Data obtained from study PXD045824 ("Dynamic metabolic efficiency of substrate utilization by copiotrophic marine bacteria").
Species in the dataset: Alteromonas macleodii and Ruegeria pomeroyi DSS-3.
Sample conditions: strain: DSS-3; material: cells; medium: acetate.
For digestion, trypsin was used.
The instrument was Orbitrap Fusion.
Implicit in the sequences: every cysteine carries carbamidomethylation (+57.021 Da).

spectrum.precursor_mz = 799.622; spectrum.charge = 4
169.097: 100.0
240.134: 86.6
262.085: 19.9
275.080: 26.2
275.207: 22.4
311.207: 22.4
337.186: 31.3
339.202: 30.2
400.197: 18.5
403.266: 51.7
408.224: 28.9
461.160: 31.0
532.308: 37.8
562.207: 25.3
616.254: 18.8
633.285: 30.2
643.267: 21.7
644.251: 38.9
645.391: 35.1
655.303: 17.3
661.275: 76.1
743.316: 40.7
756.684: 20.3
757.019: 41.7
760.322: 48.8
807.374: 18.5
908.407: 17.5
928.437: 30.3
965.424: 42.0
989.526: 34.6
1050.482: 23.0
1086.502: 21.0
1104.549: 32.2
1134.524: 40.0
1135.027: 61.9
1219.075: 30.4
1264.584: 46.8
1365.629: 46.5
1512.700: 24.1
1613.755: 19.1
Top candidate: VTCNWVPAPAAVNSDTFTCDTQDIEGAKK [near certain, 99%]
Modifications: only the fixed ones | Molecular formula: C136H211N37O48S2 | Bond coverage: 15 of 28 | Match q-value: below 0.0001 | Protein's organism: Ruegeria pomeroyi | Measured neutral mass: 3194.459 Da
Peaks accounted for: [(275.21, "y2 +KK"), (403.27, "y4 +GA"), (532.31, "y5 +E"), (645.39, "y6 +I"), (989.53, "y9 +TQD"), (1104.55, "y10 +D"), (1264.58, "y11 +C"), (1365.63, "y12 +T"), (1512.70, "y13 +F"), (1613.76, "y14 +T"), (807.37, "y14²⁺"), (908.41, "y16²⁺ +SD"), (965.42, "y17²⁺ +N"), (1050.48, "y19²⁺ +AV"), (1134.52, "y21²⁺ +PA"), (756.68, "y21³⁺"), (661.28, "b5"), (928.44, "b8 +VPA"), (643.27, "b5-H2O"), (644.25, "b5-NH3"), (743.32, "b6-NH3"), (169.10, "internal PA"), (240.13, "internal APA"), (262.09, "internal TC"), (275.08, "internal CN"), (337.19, "internal PAPA"), (339.20, "internal PAAV"), (400.20, "internal NWV"), (408.22, "internal PAPAA"), (461.16, "internal CNW"), (562.21, "internal TCNW"), (757.02, "y21³⁺ M+1"), (1135.03, "y21²⁺ M+1")]